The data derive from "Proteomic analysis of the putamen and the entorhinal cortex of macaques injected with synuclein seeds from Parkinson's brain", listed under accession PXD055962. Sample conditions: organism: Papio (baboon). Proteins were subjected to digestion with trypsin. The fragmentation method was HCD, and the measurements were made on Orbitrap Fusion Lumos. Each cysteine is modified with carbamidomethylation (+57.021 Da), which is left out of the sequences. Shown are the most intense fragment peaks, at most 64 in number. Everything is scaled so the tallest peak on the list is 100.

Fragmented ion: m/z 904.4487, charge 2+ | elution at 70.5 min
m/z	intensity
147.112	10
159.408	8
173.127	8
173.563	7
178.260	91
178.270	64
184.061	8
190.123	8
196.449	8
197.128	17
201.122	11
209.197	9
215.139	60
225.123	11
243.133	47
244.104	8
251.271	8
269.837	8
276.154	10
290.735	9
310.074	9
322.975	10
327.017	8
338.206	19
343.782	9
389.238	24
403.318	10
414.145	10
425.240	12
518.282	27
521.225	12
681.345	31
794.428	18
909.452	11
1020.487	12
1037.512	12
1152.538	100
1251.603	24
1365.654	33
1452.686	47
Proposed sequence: ELLSNVDQDIYELEK [99%]
Calculated monoisotopic mass: 1806.8887 Da
Matched intensity: 64%
From protein: Rho guanine nucleotide exchange factor 2 (ARHGEF2, A0A2I3MNQ9)
Precursor neutral mass: 1806.883 Da
Residues whose order the peaks leave open: E1-L2
Interpreted peaks:
147.112	10	y1
159.408	8	n/a
173.127	8	internal-LS-28
173.563	7	n/a
178.260	91	n/a
178.270	64	n/a
184.061	8	n/a
190.123	8	n/a
196.449	8	n/a
197.128	17	n/a
201.122	11	internal-LS
209.197	9	n/a
215.139	60	a2
225.123	11	b2-18
243.133	47	b2
244.104	8	n/a
251.271	8	n/a
269.837	8	n/a
276.154	10	y2
290.735	9	n/a
310.074	9	n/a
322.975	10	n/a
327.017	8	n/a
338.206	19	b3-18
343.782	9	n/a
389.238	24	y3
403.318	10	n/a
414.145	10	n/a
425.240	12	b4-18
518.282	27	y4
521.225	12	internal-DIYE
681.345	31	y5
794.428	18	y6
909.452	11	y7
1020.487	12	y8-17
1037.512	12	y8
1152.538	100	y9
1251.603	24	y10
1365.654	33	y11
1452.686	47	y12